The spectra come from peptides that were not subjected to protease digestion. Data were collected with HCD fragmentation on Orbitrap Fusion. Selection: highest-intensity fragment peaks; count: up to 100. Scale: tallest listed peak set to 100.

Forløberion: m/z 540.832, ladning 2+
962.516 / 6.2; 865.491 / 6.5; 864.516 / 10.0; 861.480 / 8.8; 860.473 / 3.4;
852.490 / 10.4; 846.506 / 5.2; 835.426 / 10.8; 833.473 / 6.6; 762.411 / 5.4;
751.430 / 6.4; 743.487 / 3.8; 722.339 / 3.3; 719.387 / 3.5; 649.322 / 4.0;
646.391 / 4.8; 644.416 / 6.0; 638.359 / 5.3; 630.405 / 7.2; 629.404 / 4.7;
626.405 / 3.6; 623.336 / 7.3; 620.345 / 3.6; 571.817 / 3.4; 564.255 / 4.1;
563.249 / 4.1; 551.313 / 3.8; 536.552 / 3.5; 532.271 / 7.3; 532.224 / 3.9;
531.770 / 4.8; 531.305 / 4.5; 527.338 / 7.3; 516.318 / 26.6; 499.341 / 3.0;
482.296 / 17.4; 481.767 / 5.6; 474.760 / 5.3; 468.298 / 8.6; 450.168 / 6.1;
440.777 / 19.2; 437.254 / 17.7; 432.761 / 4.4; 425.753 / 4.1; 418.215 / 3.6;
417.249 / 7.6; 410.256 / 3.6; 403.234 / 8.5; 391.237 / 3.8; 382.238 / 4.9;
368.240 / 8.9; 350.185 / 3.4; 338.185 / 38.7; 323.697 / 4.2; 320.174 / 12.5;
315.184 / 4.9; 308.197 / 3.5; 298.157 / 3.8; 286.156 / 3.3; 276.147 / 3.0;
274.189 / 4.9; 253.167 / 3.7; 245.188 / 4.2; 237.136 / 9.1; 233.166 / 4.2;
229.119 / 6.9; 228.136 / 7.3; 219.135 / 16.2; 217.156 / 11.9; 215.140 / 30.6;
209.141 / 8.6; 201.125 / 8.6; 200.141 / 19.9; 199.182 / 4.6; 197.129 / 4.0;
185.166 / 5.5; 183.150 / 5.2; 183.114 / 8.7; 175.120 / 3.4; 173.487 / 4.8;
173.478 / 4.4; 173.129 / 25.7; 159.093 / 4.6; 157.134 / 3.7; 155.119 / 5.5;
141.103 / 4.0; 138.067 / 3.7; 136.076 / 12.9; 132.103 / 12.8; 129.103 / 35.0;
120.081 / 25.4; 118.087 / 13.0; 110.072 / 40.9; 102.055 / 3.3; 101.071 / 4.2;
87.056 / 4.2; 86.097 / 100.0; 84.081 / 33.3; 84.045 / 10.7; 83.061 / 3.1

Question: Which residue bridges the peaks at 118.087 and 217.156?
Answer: Observed difference: 99.069. Matching residue: valine (V). Residue mass: 99.068.

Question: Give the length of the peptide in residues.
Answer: It contains 9 residues.

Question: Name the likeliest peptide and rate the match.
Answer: SLHVWKIVV (prob. 0.99)

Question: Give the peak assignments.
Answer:
84.081,imm. K-NH3
86.097,imm. L/I
110.072,imm. H
118.087,y1
159.093,imm. W
173.129,a2
183.114,b2-H2O
201.125,b2
217.156,y2
320.174,b3-H2O
338.185,b3
432.761,b7++
437.254,b4
440.777,y7++
482.296,b8++
527.338,internal VWKI
551.313,internal HVWK
623.336,b5
644.416,y5
743.487,y6
751.430,b6
846.506,b7-H2O
864.516,b7

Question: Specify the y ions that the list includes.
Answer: y1, y2, y5, y6 and y7.